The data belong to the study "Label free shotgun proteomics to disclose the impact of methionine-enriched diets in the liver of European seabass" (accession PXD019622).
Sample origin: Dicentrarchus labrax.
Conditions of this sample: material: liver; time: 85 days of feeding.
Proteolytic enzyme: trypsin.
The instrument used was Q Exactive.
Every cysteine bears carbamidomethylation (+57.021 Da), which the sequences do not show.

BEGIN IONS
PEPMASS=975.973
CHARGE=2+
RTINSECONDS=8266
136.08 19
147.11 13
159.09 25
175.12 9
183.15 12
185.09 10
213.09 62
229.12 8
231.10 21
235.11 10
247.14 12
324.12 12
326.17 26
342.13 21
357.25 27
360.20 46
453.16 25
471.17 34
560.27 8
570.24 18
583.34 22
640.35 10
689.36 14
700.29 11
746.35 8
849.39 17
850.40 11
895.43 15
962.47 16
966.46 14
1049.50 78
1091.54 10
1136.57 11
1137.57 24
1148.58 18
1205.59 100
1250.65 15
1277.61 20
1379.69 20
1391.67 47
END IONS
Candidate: FSPDLWGVSLCTIDGQR
Match probability: 99%
Mods: only the fixed ones; Formula: C86H131N23O27S; Calculated mass: 1949.9305 Da; Intensity explained: 57%; Bonds covered: 10 of 16; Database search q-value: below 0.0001; Organism: Dicentrarchus labrax; Measured neutral mass: 1949.931 Da; Order taken from the database: F1-S2, P3-L5, T12-D14, G15-Q16
Fragment ions:
- 1205.59: y11
- 1049.50: y9
- 213.09: int. PD
- 1391.67: y12
- 360.20: y3
- 326.17: int. PDL
- 159.09: Imm-W
- 1148.58: y10
- 849.39: y7
- 962.47: y8
- 689.36: y6
- 850.40: y15-NH3²⁺
- 235.11: b2
- 185.09: int. SP
- 175.12: y1
- 746.35: b6
- 560.27: b5
- 229.12: int. DL